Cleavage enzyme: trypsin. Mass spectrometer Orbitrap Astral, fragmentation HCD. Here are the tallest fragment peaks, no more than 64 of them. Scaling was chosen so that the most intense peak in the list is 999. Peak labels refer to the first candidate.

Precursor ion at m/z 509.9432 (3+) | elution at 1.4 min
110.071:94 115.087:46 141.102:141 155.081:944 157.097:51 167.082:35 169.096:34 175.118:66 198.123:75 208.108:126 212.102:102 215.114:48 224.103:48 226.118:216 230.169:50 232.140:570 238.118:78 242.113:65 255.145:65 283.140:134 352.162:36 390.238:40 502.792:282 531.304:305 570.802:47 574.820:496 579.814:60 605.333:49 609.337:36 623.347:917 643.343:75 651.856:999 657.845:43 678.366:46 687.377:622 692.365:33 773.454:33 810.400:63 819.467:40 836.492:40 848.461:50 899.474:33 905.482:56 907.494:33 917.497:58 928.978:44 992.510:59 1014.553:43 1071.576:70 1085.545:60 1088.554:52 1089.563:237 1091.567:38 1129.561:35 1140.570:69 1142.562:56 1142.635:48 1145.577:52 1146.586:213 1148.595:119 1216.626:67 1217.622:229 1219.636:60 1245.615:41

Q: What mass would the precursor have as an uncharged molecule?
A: That works out to 1526.808 Da: (m/z − 1.00728) × 3.

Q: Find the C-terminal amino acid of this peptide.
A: Arginine (R)

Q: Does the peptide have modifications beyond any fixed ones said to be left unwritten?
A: Modified: yes (a TMTpro tag on K11).

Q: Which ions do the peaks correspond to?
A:
141.102,internal PA-CO
155.081,b2
169.096,internal PA
175.118,y1
198.123,a3
208.108,b3-H2O
215.114,y2-NH3
224.103,internal GPS-H2O
226.118,b3
232.140,y2
242.113,internal GPS
255.145,a4
283.140,b4
390.238,y4^2+
502.792,y7^2+
531.304,y8^2+
574.820,y9^2+
623.347,y10^2+
643.343,y11-NH3^2+
651.856,y11^2+
678.366,y12-H2O^2+
687.377,y12^2+
819.467,y5-NH3
836.492,y5

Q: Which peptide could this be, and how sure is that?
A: GPAGPSGPAGK(tmtpro)DGR - confident

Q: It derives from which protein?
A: Collagen alpha-2(I) chain (COL1A2, P08123), residues 1054 to 1067.

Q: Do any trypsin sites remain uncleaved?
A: It contains 1, located after K11.

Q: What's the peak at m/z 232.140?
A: The ion observed at m/z 232.140 is y2. It represents the last 2 residues (GR), charge 1+.

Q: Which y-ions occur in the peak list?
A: y1, y2, y4, y5, y7, y8, y9, y10, y11 and y12.